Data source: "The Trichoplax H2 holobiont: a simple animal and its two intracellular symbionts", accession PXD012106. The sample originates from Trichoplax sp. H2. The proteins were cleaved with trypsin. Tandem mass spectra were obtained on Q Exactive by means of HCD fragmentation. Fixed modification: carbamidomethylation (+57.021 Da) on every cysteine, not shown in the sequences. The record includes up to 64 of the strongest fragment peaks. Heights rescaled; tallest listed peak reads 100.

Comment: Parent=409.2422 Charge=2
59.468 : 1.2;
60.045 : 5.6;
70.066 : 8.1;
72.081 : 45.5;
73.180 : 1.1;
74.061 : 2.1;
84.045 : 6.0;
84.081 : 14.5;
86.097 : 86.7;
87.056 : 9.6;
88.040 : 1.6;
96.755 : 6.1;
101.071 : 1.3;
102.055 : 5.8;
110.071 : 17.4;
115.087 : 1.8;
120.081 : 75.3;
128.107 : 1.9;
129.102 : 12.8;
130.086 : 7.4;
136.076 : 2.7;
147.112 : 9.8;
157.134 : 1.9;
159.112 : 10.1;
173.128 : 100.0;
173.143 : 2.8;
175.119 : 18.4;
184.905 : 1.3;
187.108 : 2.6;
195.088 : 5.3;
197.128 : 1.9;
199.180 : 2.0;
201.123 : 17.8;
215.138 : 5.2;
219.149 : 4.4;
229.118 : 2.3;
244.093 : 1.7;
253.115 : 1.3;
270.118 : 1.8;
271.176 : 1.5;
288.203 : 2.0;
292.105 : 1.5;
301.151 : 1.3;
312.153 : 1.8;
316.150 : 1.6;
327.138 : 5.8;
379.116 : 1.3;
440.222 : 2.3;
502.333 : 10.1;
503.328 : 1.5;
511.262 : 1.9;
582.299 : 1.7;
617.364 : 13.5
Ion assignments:
173.128: a2
86.097: Imm-L/I
175.119: y1
201.123: b2
617.364: y5
502.333: y4
60.045: a1
215.138: internal-TL
229.118: internal-LD
74.061: Imm-T
288.203: y2
197.128: internal-TL-H2O
88.040: Imm-D
316.150: b3
271.176: y2-NH3
Likeliest peptide: SLDTLLR - 80%